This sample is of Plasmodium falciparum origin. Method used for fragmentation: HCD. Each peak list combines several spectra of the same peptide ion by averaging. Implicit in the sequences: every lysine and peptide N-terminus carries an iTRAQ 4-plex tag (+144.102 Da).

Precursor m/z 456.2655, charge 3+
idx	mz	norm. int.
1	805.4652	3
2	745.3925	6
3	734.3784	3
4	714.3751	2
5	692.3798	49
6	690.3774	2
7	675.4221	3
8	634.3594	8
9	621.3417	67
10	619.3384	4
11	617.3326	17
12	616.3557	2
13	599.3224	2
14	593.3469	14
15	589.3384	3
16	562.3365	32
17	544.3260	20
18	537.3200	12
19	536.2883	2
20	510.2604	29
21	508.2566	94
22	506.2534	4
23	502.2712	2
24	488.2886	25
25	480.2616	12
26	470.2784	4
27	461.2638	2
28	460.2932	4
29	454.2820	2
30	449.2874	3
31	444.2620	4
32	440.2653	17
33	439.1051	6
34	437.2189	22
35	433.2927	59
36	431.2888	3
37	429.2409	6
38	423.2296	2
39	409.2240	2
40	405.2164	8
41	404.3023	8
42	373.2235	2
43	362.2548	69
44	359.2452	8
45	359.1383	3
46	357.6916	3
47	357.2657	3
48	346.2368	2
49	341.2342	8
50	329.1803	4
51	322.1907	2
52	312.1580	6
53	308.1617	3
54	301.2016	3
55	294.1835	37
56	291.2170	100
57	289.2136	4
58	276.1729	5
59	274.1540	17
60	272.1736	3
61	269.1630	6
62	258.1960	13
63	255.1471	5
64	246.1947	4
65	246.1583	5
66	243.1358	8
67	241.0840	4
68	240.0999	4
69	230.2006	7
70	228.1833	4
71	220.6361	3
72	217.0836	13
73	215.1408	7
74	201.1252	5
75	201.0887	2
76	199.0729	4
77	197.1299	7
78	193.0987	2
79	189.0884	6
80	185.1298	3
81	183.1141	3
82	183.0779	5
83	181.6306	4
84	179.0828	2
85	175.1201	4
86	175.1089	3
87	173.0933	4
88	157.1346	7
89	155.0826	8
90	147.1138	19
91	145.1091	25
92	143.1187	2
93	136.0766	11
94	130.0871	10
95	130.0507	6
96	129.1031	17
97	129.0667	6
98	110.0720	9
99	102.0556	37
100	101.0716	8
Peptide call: EYALAIEAAK 0.99
Modified residues: only the fixed ones
Backbone bonds with an ion: 9 of 9
Residues the ladder does not order: none
What each peak is:
| m/z | ion |
|---|---|
| 102.0556 | E immonium |
| 136.0766 | Y immonium |
| 145.1091 | intact tag |
| 157.1346 | internal AL-CO |
| 173.0933 | internal EA-CO |
| 181.6306 | y2++ |
| 183.0779 | internal EA-H2O |
| 185.1298 | internal AL |
| 201.0887 | internal EA |
| 215.1408 | internal IE-CO |
| 243.1358 | internal IE |
| 246.1583 | a1+ |
| 274.1540 | b1+ |
| 291.2170 | y1+ |
| 362.2548 | y2+ |
| 409.2240 | a2+ |
| 433.2927 | y3+ |
| 437.2189 | b2+ |
| 480.2616 | a3+ |
| 508.2566 | b3+ |
| 544.3260 | y4-H2O+ |
| 562.3365 | y4+ |
| 593.3469 | a4+ |
| 621.3417 | b4+ |
| 675.4221 | y5+ |
| 692.3798 | b5+ |
| 805.4652 | b6+ |